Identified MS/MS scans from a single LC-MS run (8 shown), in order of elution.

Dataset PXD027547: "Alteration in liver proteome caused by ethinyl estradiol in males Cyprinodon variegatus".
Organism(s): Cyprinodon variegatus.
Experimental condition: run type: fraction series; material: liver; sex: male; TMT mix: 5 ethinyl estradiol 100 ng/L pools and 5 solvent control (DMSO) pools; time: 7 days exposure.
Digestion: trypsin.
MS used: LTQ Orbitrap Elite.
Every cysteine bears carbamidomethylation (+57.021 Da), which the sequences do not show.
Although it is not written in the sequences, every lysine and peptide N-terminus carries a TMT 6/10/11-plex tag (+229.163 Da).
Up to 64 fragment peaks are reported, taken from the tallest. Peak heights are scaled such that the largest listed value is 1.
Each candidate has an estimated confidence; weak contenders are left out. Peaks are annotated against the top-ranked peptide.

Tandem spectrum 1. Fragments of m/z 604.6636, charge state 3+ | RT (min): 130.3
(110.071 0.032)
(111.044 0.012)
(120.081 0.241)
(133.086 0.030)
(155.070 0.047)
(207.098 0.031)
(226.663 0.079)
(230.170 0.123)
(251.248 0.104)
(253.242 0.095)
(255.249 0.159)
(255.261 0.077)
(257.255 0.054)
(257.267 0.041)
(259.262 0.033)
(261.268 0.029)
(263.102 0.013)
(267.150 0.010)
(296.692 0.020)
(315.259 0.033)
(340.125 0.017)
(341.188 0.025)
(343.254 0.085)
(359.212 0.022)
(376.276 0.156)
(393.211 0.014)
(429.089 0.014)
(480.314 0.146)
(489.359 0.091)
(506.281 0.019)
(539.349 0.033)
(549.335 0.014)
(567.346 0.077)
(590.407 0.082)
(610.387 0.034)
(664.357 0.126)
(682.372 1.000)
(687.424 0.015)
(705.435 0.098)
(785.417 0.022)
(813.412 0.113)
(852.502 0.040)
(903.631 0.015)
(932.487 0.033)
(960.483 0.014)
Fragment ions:
| m/z | ion |
|---|---|
| 376.276 | y1 |
| 489.359 | y2 |
| 590.407 | y3 |
| 705.435 | y4 |
| 852.502 | y5 |
| 343.254 | b1 |
| 480.314 | b2 |
| 567.346 | b3 |
| 682.372 | b4 |
| 813.412 | b5 |
| 960.483 | b6 |
| 687.424 | y4-H2O |
| 549.335 | b3-H2O |
| 664.357 | b4-H2O |
| 315.259 | a1 |
| 539.349 | a3 |
| 785.417 | a5 |
| 932.487 | a6 |
| 263.102 | internal-FD |
| 340.125 | internal-HSD |
| 110.071 | imm(H) |
| 120.081 | imm(F) |
| 230.170 | cleaved tag |
Best match: LHSDMFFDTLK, almost certain
PTMs: only the fixed ones | Chemical formula: C78[13C]8H132N16[15N]2O22S | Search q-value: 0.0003 | Precursor neutral mass: 1810.969 Da

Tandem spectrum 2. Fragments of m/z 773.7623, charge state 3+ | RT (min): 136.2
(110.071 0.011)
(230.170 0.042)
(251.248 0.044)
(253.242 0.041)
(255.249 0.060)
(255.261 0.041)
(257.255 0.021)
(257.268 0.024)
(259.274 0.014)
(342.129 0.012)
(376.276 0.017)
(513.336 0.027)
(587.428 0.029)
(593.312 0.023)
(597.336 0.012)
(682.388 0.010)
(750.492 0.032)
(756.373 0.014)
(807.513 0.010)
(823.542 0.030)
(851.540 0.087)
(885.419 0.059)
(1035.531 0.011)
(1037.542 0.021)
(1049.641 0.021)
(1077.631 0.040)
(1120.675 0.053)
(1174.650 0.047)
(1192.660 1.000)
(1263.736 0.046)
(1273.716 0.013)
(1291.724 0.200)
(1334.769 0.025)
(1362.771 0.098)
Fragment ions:
| m/z | ion |
|---|---|
| 376.276 | y1 |
| 513.336 | y2 |
| 593.312 | b3 |
| 756.373 | b4 |
| 885.419 | b5 |
| 110.071 | imm(H) |
| 230.170 | cleaved tag |
Best match: TFDYEPIAAASLAQVHK, highly likely
PTMs: only the fixed ones | Chemical formula: C101[13C]8H169N23[15N]2O30 | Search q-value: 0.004 | Precursor neutral mass: 2318.265 Da

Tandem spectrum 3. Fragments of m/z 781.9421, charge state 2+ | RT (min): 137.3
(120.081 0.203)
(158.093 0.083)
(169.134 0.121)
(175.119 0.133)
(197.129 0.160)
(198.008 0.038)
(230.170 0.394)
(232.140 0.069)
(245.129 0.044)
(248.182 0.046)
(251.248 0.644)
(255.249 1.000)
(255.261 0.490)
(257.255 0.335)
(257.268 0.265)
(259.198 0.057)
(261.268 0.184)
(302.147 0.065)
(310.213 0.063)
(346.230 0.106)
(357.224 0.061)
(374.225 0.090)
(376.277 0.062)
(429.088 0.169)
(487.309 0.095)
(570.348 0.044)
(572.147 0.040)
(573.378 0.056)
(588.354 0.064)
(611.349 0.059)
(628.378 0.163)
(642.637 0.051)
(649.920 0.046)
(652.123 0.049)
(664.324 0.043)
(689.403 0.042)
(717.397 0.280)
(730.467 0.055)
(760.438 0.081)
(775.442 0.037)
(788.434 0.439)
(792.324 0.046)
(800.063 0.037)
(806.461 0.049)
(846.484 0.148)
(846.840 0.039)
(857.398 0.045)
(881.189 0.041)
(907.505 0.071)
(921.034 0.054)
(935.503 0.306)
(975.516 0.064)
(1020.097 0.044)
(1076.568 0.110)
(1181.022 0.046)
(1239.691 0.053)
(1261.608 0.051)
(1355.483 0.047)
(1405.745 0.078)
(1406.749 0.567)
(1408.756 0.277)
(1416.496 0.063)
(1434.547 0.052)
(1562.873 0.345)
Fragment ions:
| m/z | ion |
|---|---|
| 175.119 | y1 |
| 232.140 | y2 |
| 628.378 | y6 |
| 775.442 | y7 |
| 846.484 | y8 |
| 975.516 | y9 |
| 1076.568 | y10 |
| 374.225 | b2 |
| 487.309 | b3 |
| 588.354 | b4 |
| 717.397 | b5 |
| 788.434 | b6 |
| 935.503 | b7 |
| 158.093 | y1-NH3 |
| 302.147 | y3-NH3 |
| 611.349 | y6-NH3 |
| 570.348 | b4-H2O |
| 259.198 | a1 |
| 346.230 | a2 |
| 689.403 | a5 |
| 760.438 | a6 |
| 907.505 | a7 |
| 1562.873 | prec |
| 310.213 | internal-PVL |
| 120.081 | imm(F) |
| 230.170 | cleaved tag |
Best match: GSLTEAFPVLSGR, almost certain
PTMs: only the fixed ones | Chemical formula: C67[13C]4H116N17[15N]O21 | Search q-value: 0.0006 | Precursor neutral mass: 1561.870 Da

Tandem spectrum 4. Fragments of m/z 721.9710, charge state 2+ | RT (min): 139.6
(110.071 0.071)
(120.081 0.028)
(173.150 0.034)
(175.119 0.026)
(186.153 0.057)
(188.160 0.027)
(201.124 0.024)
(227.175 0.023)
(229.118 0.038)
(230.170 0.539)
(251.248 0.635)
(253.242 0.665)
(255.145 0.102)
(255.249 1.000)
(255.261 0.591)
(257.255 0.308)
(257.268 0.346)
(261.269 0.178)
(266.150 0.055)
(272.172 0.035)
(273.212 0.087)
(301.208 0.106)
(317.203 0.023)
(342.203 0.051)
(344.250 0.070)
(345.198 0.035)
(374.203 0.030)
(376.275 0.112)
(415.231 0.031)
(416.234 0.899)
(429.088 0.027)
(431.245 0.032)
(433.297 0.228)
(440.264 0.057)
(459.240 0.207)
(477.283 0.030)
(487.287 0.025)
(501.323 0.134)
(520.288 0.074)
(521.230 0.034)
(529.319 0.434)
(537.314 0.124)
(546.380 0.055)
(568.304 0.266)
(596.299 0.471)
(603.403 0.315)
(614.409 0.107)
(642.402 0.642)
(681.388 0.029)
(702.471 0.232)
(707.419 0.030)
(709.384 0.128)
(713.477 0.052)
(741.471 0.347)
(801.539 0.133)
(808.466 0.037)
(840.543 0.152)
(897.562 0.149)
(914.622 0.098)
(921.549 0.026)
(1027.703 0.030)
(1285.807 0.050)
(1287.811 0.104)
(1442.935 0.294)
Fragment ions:
| m/z | ion |
|---|---|
| 376.275 | y1 |
| 433.297 | y2 |
| 546.380 | y3 |
| 603.403 | y4 |
| 702.471 | y5 |
| 801.539 | y6 |
| 914.622 | y7 |
| 1027.703 | y8 |
| 301.208 | b1 |
| 416.234 | b2 |
| 529.319 | b3 |
| 642.402 | b4 |
| 741.471 | b5 |
| 840.543 | b6 |
| 897.562 | b7 |
| 273.212 | a1 |
| 501.323 | a3 |
| 614.409 | a4 |
| 713.477 | a5 |
| 1442.935 | prec |
| 342.203 | internal-DIL |
| 230.170 | cleaved tag |
Best match: ADILVVGIGK, almost certain
PTMs: only the fixed ones | Chemical formula: C61[13C]8H121N13[15N]2O17 | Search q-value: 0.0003 | Precursor neutral mass: 1441.927 Da

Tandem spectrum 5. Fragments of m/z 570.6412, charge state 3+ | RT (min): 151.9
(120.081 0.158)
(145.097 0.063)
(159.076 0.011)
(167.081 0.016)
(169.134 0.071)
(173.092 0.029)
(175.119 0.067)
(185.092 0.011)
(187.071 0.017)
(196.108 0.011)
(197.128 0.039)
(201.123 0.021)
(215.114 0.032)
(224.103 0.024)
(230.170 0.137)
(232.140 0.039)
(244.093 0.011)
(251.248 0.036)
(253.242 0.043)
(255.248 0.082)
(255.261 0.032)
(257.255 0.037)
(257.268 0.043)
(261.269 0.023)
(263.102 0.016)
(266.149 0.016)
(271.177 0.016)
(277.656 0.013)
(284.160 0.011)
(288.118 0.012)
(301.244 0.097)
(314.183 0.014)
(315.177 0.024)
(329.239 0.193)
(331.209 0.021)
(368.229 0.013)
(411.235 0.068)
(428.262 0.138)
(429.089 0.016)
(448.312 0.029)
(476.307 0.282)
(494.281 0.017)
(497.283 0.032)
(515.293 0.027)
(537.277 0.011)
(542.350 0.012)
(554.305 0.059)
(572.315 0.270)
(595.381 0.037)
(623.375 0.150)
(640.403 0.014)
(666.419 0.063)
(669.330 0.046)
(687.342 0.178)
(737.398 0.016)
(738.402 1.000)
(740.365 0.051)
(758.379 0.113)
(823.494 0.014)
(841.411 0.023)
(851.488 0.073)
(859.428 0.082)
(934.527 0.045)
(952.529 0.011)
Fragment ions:
| m/z | ion |
|---|---|
| 175.119 | y1 |
| 232.140 | y2 |
| 331.209 | y3 |
| 428.262 | y4 |
| 515.293 | y5 |
| 572.315 | y6 |
| 687.342 | y7 |
| 758.379 | y8 |
| 859.428 | y9 |
| 329.239 | b1 |
| 476.307 | b2 |
| 623.375 | b3 |
| 738.402 | b4 |
| 851.488 | b5 |
| 952.529 | b6 |
| 215.114 | y2-NH3 |
| 314.183 | y3-NH3 |
| 411.235 | y4-NH3 |
| 497.283 | y5-H2O |
| 554.305 | y6-H2O |
| 277.656 | y6-H2O++ |
| 669.330 | y7-H2O |
| 740.365 | y8-H2O |
| 841.411 | y9-H2O |
| 934.527 | b6-H2O |
| 301.244 | a1 |
| 448.312 | a2 |
| 595.381 | a3 |
| 823.494 | a5 |
| 145.097 | internal-TA-CO |
| 159.076 | internal-AD-CO |
| 167.081 | internal-SP-H2O |
| 169.134 | internal-PV-CO |
| 173.092 | internal-TA |
| 185.092 | internal-SP |
| 187.071 | internal-AD |
| 197.128 | internal-PV |
| 244.093 | internal-ADG |
| 263.102 | internal-FD |
| 266.149 | internal-SPV-H2O |
| 284.160 | internal-SPV |
| 288.118 | internal-TAD |
| 120.081 | imm(F) |
| 230.170 | cleaved tag |
Best match: VFFDITADGSPVGR, almost certain
PTMs: only the fixed ones | Chemical formula: C75[13C]4H121N18[15N]O23 | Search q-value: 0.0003 | Taxon: Cyprinodon variegatus | Precursor neutral mass: 1708.902 Da

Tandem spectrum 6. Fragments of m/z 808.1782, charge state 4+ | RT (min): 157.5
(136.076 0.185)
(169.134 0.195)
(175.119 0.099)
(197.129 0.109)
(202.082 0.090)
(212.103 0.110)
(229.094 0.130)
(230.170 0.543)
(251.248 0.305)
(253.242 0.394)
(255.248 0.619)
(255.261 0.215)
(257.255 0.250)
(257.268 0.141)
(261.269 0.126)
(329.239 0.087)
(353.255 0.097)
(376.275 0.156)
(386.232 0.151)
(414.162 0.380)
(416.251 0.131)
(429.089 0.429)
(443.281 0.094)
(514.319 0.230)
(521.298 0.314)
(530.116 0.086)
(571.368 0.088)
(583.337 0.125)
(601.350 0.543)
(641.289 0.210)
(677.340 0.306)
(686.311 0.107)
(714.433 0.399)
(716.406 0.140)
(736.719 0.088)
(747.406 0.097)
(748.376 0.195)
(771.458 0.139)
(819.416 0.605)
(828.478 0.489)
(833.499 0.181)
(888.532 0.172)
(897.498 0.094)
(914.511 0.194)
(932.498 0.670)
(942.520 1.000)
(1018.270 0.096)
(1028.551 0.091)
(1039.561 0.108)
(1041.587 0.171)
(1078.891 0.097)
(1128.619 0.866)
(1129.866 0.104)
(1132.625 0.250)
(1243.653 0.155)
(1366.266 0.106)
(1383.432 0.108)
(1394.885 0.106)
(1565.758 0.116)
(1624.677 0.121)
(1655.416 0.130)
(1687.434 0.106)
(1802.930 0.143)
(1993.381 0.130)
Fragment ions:
| m/z | ion |
|---|---|
| 175.119 | y1 |
| 677.340 | y6 |
| 748.376 | y7 |
| 819.416 | y8 |
| 932.498 | y9 |
| 1128.619 | y11 |
| 443.281 | b2 |
| 514.319 | b3 |
| 601.350 | b4 |
| 714.433 | b5 |
| 771.458 | b6 |
| 828.478 | b7 |
| 942.520 | b8 |
| 1041.587 | b9 |
| 583.337 | b4-H2O |
| 169.134 | internal-PV-CO |
| 197.129 | internal-PV |
| 202.082 | internal-NS |
| 212.103 | internal-PN |
| 229.094 | internal-GGN |
| 414.162 | internal-PNSD |
| 641.289 | internal-PNSDLN |
| 136.076 | imm(Y) |
| 230.170 | cleaved tag |
Best match: NVASLGGNVVSAYPNSDLNPVLAAGSCVVR, highly likely
PTMs: only the fixed ones | Chemical formula: C136[13C]4H230N39[15N]O45S | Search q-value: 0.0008 | Precursor neutral mass: 3228.684 Da

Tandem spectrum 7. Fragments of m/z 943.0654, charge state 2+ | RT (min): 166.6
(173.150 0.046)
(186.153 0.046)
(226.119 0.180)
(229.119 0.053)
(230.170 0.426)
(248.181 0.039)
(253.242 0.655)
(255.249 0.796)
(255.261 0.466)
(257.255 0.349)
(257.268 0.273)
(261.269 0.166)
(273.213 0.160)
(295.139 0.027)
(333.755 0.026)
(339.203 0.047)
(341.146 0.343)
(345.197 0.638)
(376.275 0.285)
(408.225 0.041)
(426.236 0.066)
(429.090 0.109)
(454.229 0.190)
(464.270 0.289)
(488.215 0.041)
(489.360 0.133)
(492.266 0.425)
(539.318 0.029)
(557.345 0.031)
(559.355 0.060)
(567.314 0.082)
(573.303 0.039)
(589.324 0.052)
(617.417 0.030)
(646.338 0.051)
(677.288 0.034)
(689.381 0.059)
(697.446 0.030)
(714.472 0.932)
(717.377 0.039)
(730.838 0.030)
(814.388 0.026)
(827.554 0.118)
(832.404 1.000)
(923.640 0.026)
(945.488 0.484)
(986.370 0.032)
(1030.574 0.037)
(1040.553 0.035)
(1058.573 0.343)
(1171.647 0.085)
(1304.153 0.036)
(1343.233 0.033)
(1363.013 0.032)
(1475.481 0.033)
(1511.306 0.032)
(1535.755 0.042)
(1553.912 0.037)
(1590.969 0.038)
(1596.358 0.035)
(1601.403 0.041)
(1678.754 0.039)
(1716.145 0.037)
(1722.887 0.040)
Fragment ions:
| m/z | ion |
|---|---|
| 376.275 | y1 |
| 489.360 | y2 |
| 617.417 | y3 |
| 714.472 | y4 |
| 827.554 | y5 |
| 345.197 | b1 |
| 492.266 | b2 |
| 589.324 | b3 |
| 646.338 | b4 |
| 717.377 | b5 |
| 832.404 | b6 |
| 945.488 | b7 |
| 1058.573 | b8 |
| 1171.647 | b9 |
| 814.388 | b6-H2O |
| 1040.553 | b8-H2O |
| 464.270 | a2 |
| 689.381 | a5 |
| 1030.574 | a8 |
| 226.119 | internal-PQ |
| 229.119 | internal-DI |
| 339.203 | internal-IPQ |
| 341.146 | internal-PGAD |
| 454.229 | internal-PGADI |
| 567.314 | internal-PGADII |
| 230.170 | cleaved tag |
Best match: DFPGADIIIPQIK, almost certain
PTMs: only the fixed ones | Chemical formula: C83[13C]8H147N17[15N]2O23 | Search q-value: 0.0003 | Taxon: Cyprinodon variegatus | Precursor neutral mass: 1884.116 Da

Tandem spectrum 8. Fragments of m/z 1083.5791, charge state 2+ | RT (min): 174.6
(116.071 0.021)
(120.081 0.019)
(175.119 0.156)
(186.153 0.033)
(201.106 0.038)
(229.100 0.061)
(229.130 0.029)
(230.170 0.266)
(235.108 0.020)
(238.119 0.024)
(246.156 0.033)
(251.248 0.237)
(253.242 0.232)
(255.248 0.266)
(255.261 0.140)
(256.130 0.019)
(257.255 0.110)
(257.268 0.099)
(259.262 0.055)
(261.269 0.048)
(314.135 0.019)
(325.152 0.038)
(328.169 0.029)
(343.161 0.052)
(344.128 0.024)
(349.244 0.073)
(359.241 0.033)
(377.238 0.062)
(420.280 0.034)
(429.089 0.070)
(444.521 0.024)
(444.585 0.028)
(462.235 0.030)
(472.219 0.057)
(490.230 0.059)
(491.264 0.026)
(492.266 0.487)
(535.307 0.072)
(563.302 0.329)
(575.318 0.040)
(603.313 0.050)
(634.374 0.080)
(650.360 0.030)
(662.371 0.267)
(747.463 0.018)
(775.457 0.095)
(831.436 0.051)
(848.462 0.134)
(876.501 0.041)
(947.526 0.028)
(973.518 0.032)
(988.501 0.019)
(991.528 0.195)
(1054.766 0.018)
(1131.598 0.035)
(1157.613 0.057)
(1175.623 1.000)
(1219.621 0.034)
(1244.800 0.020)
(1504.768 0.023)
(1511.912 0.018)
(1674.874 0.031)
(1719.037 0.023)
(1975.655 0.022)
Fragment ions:
| m/z | ion |
|---|---|
| 175.119 | y1 |
| 246.156 | y2 |
| 359.241 | y3 |
| 650.360 | y6 |
| 848.462 | y8 |
| 947.526 | y9 |
| 1175.623 | y11 |
| 1504.768 | y14 |
| 1674.874 | y16 |
| 377.238 | b1 |
| 492.266 | b2 |
| 563.302 | b3 |
| 662.371 | b4 |
| 775.457 | b5 |
| 876.501 | b6 |
| 991.528 | b7 |
| 1219.621 | b9 |
| 229.130 | y2-NH3 |
| 831.436 | y8-NH3 |
| 1157.613 | y11-H2O |
| 973.518 | b7-H2O |
| 349.244 | a1 |
| 535.307 | a3 |
| 634.374 | a4 |
| 747.463 | a5 |
| 201.106 | internal-PM-CO |
| 229.100 | internal-PM |
| 235.108 | internal-SF |
| 238.119 | internal-PTG-H2O |
| 256.130 | internal-PTG |
| 314.135 | internal-TDP |
| 328.169 | internal-PMV |
| 343.161 | internal-PTGS |
| 344.128 | internal-DPM |
| 490.230 | internal-PTGSF |
| 603.313 | internal-PTGSFI |
| 120.081 | imm(F) |
| 230.170 | cleaved tag |
Best match: FDAVLTDPMVPTGSFIAR, almost certain
PTMs: only the fixed ones | Chemical formula: C96[13C]4H157N22[15N]O28S | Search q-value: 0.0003 | Precursor neutral mass: 2165.144 Da